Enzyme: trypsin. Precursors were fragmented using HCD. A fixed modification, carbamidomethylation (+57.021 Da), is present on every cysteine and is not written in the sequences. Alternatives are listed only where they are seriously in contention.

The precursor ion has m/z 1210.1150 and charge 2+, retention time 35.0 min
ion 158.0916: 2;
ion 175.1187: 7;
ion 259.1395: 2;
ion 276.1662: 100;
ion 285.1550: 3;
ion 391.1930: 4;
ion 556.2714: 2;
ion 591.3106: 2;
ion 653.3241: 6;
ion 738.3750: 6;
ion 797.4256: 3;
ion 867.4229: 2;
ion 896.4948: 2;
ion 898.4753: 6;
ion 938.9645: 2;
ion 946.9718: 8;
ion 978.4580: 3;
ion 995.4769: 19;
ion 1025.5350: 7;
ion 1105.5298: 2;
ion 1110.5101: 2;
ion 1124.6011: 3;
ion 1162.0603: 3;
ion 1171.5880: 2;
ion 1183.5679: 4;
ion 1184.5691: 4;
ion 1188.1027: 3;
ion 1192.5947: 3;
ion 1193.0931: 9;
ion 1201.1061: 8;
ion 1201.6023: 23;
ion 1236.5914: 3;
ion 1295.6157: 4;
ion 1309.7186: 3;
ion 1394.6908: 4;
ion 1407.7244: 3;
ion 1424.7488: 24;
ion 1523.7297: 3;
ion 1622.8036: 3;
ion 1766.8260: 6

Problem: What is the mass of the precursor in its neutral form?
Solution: (m/z − 1.00728) × 2 = 2418.215 Da.

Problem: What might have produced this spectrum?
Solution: LNGLENRVEVGKDQEFTVDTR, 99%

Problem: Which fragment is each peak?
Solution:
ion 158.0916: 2 y1-NH3;
ion 175.1187: 7 y1;
ion 259.1395: 2 y2-NH3;
ion 276.1662: 100 y2;
ion 285.1550: 3 b3;
ion 391.1930: 4 y3;
ion 556.2714: 2 ?;
ion 591.3106: 2 y5;
ion 653.3241: 6 ?;
ion 738.3750: 6 y6;
ion 797.4256: 3 b7;
ion 867.4229: 2 y7;
ion 896.4948: 2 b8;
ion 898.4753: 6 ?;
ion 938.9645: 2 ?;
ion 946.9718: 8 y16^2;
ion 978.4580: 3 y8-NH3;
ion 995.4769: 19 y8;
ion 1025.5350: 7 b9;
ion 1105.5298: 2 ?;
ion 1110.5101: 2 y9;
ion 1124.6011: 3 b10;
ion 1162.0603: 3 ?;
ion 1171.5880: 2 ?;
ion 1183.5679: 4 ?;
ion 1184.5691: 4 ?;
ion 1188.1027: 3 ?;
ion 1192.5947: 3 ?;
ion 1193.0931: 9 ?;
ion 1201.1061: 8 precursor-H2O^2;
ion 1201.6023: 23 precursor-NH3^2;
ion 1236.5914: 3 ?;
ion 1295.6157: 4 y11;
ion 1309.7186: 3 b12;
ion 1394.6908: 4 y12;
ion 1407.7244: 3 b13-NH3;
ion 1424.7488: 24 b13;
ion 1523.7297: 3 y13;
ion 1622.8036: 3 y14;
ion 1766.8260: 6 ?